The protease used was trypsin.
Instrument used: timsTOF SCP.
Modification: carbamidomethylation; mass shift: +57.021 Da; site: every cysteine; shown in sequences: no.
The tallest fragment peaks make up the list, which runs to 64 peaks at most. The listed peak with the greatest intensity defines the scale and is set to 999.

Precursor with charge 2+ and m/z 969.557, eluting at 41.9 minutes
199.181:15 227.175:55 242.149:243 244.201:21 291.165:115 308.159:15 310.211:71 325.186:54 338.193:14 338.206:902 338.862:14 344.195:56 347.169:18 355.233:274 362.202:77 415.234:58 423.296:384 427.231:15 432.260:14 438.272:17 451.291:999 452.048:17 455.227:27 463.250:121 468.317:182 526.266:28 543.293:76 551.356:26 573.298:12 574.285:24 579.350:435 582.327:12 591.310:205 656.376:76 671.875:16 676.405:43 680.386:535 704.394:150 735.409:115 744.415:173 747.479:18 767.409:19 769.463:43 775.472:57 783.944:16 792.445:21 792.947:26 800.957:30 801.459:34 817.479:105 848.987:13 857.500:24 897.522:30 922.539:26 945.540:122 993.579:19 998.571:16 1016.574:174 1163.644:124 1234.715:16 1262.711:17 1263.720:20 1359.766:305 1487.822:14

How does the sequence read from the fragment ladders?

Precursor: m/z 969.557; charge: 2+; neutral mass: 1937.099 Da.

The y ions, taken from the C-terminus, build up from water plus a proton (19.018):
y(n) 291.165: +272.147 = a gap, not read here
y(n) 362.202: +71.037 = A
y(n) 463.250: +101.048 = T
y(n) 591.310: +128.060 = Q
y(n) 704.394: +113.084 = L/I
y(n) 817.479: +113.085 = L/I
y(n) 945.540: +128.061 = Q
y(n) 1016.574: +71.034 = A
y(n) 1163.644: +147.070 = F
y(n) 1262.711: +99.067 = V
y(n) 1359.766: +97.055 = P
y(n) 1487.822: +128.056 = Q
From the final y ion to the whole peptide (MH+): 450.28 = a gap, not read here

The b ladder begins at 1.007 (a proton) and is read from the N-terminus:
b(n) 338.206: +337.199 = a gap, not read here
b(n) 451.291: +113.085 = L/I
b(n) 579.350: +128.059 = Q
b(n) 676.405: +97.055 = P
b(n) 775.472: +99.067 = V
b(n) 922.539: +147.067 = F
b(n) 993.579: +71.040 = A
b(n) 1234.715: +241.136 = perhaps L/I + Q (order unknown)

The steps fix <337.199>LQPVFAQLLQTA<272.147>, where a mass stands for residues that they leave open. Any L could be I.

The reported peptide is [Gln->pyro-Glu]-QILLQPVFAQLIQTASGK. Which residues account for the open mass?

[Gln->pyro-Glu]-QIL weighs 337.200, for the gap of 337.199.
SGK weighs 272.148, for the gap of 272.147.
The peptide's calculated mass is 1937.099 Da.

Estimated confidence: 99%
Explained peaks: 199.181 is int. IL-CO, 227.175 is int. IL, 242.149 is int. LQ, 291.165 is y3, 310.211 is a3, 325.186 is int. QPV, 338.206 is b3, 344.195 is y4-H2O, 347.169 is int. FAQ, 355.233 is int. LLQ, 362.202 is y4, 415.234 is int. PVFA, 423.296 is a4, 438.272 is int. LQPV, 451.291 is b4, 463.250 is y5, 468.317 is int. ILLQ, 543.293 is int. PVFAQ, 551.356 is a5, 573.298 is y6-H2O, 574.285 is y6-NH3, 579.350 is b5, 582.327 is y11^2, 591.310 is y6, 656.376 is int. PVFAQL, 671.875 is y13-NH3^2, 676.405 is b6, 680.386 is y13^2, 704.394 is y7, 735.409 is y14-H2O^2, 744.415 is y14^2, 747.479 is a7, 775.472 is b7, 792.445 is y15-NH3^2, 792.947 is y15-NH3^2 13C, 800.957 is y15^2, 801.459 is y15^2 13C, 817.479 is y8, 848.987 is y16-NH3^2, 857.500 is y16^2, 922.539 is b8, 945.540 is y9, 993.579 is b9, 998.571 is y10-H2O, 1016.574 is y10, 1163.644 is y11, 1234.715 is b11, 1262.711 is y12, 1263.720 is y12 13C, 1359.766 is y13, 1487.822 is y14